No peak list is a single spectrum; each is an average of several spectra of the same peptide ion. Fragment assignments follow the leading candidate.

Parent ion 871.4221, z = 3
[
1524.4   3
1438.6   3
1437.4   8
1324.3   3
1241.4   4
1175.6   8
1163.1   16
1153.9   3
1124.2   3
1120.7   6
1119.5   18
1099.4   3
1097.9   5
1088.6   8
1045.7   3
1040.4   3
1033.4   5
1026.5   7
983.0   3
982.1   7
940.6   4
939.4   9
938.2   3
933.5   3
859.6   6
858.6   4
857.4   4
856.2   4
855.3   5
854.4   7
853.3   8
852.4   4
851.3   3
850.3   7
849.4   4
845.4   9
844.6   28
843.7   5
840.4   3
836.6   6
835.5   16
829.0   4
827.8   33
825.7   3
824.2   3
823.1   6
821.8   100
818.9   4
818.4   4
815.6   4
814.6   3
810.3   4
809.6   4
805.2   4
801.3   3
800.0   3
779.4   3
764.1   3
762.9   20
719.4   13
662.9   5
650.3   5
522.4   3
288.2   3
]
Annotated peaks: 288.2: y2, 522.4: y4, 1088.6: y9, 1175.6: y10, 810.3: b7, 938.2: b8, 662.9: b12^2, 719.4: b13^2, 762.9: b14^2, 1119.5: b20^2, 1163.1: b21^2, 827.8: b22^3
What it could be:
- C(cam)MTLSGC(cam)QSVAEISPDLIQFSRL (90%)
Elemental formula: C110H182N30O37S3
Bonds covered: 9 of 22

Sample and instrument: The sample is from Rattus norvegicus. Ions fragmented via CID. Fragment tolerance: 0.5 m/z.